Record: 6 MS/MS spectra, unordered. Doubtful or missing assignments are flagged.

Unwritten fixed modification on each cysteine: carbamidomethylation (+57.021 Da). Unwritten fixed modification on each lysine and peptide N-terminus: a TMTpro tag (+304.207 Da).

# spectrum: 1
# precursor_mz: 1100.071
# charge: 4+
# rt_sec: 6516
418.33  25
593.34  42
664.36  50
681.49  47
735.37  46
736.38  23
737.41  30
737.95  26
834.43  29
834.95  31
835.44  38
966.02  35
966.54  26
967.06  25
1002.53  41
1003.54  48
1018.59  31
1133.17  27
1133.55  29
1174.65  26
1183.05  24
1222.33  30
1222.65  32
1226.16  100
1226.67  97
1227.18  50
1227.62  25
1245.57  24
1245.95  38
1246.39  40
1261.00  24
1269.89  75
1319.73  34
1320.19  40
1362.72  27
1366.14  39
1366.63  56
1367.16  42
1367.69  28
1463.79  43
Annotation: 593.34 y5; 664.36 y6; 735.37 y7; 834.43 y8; 1002.53 y10; 1226.16 y24++; 418.33 b1; 1174.65 b7; 1133.17 b17++; 1261.00 b19++; 1366.14 b21++; 737.41 y15++ or b9++; 736.38 y7 isotope
Possible peptides:
* LPEEWSQWLGGSSWPGYVRPLPPAAIESPAVAAPAYSR 90%
Mods: only the fixed ones
From protein: Heat shock protein beta-1 (HSPB1, P04792)
Measured neutral mass: 4396.255 Da

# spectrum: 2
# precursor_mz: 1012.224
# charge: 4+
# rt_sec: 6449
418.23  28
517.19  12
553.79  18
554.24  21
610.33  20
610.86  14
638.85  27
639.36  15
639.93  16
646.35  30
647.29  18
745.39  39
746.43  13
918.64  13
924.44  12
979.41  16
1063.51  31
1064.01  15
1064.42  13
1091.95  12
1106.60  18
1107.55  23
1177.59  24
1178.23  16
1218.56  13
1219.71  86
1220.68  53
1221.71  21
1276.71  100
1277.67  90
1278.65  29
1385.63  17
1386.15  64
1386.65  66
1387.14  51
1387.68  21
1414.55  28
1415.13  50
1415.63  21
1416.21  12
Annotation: 418.23 y3; 517.19 y4; 646.35 y5; 745.39 y6; 1385.63 y24++; 1106.60 b7; 553.79 b7++; 1219.71 b8; 610.33 b8++; 1276.71 b9; 638.85 b9++; 1063.51 b17++; 1415.13 b23++; 1218.56 b20-H2O++; 746.43 y6 isotope; 1220.68 b8 isotope; 1277.67 b9 isotope
Possible peptides:
* EESLEDVLGPPPDNDDVVNDFDIEDEVVEVENR 60%
Measured neutral mass: 4044.867 Da

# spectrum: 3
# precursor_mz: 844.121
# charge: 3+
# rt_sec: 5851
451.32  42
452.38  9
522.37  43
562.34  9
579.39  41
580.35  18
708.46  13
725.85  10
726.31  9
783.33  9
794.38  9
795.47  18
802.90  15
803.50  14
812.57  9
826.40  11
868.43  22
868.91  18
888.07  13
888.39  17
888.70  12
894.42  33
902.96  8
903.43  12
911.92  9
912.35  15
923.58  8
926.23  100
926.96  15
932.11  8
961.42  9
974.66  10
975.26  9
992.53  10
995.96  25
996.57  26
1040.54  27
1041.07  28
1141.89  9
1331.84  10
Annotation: 451.32 y1; 522.37 y2; 708.46 y3; 795.47 y4; 826.40 y12++; 992.53 b7; 868.43 b14++; 1040.54 b17++; 562.34 b3-H2O; 802.90 b13-H2O++; 995.96 b16-H2O++; 911.92 b15++ or y14++; 452.38 y1 isotope
Possible peptides:
* STSEGLLGDLDTEISWAK 90%
Mods: only the fixed ones
From protein: Utrophin (UTRN, P46939)
Measured neutral mass: 2529.341 Da

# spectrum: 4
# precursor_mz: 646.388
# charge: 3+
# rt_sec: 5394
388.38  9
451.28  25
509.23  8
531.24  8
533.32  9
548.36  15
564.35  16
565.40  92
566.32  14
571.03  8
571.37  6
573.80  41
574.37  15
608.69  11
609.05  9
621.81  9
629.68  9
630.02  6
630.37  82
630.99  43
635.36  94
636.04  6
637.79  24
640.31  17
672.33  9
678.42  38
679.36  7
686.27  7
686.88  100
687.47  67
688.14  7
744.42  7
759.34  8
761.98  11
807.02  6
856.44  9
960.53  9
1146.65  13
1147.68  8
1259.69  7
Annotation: 451.28 y1; 565.40 y2; 678.42 y3; 531.24 b2; 960.53 b6; 509.23 b7++; 1146.65 b8; 573.80 b8++; 1259.69 b9; 630.37 b9++; 686.88 b10++; 744.42 b11++; 548.36 y2-NH3; 566.32 y2 isotope; 679.36 y3 isotope; 1147.68 b8 isotope
Possible peptides:
* LLNSDLGELINK 99%
Mods: only the fixed ones
From protein: Focal adhesion kinase 1 (PTK2, Q05397)
Measured neutral mass: 1936.142 Da

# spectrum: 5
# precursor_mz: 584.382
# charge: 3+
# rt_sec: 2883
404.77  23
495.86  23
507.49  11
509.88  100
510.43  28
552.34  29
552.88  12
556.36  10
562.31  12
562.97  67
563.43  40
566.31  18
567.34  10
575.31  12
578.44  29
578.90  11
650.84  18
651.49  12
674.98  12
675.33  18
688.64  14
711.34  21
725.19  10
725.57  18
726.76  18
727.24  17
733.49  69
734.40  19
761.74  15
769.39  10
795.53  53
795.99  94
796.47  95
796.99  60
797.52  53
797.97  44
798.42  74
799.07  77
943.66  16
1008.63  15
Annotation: 733.49 y4; 943.66 y6; 688.64 y7++; 404.77 b2++; 509.88 b4++; 650.84 b7++; 562.31 y2-NH3; 734.40 y4 isotope
Possible peptides:
* AKPIPGQK 98%
Mods: only the fixed ones
From protein: Junction-mediating and -regulatory protein (JMY, Q8N9B5)
Measured neutral mass: 1750.124 Da

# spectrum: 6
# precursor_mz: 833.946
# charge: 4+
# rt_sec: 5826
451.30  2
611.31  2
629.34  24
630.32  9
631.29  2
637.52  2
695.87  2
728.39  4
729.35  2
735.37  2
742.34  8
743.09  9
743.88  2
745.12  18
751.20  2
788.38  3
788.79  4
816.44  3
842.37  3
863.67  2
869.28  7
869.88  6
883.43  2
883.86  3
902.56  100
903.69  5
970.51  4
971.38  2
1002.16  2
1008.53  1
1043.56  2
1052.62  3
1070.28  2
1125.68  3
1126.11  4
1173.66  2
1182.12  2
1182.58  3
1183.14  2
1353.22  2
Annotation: 629.34 y5; 728.39 y6; 842.37 y7; 970.51 y8; 742.34 b7++; 1125.68 b13++; 1182.12 b14++; 630.32 y5 isotope; 729.35 y6 isotope; 971.38 y8 isotope
Possible peptides:
* EKPYFPIPEEYTFIQNVPLEDR 90%
Mods: only the fixed ones
From protein: Heterogeneous nuclear ribonucleoprotein U (HNRNPU, Q00839)
Measured neutral mass: 3331.755 Da

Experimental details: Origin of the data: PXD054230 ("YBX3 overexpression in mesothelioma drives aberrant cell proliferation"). Derived from Homo sapiens. Sample details: material: cultured cells; mixed conditions: mesothelioma patient-derived cell lines 7T, 8T, 13T and healthy primary control cells. Enzyme: trypsin. Fragmentation: CID; instrument: Orbitrap Fusion Lumos. Fragment tolerance: 0.5 m/z.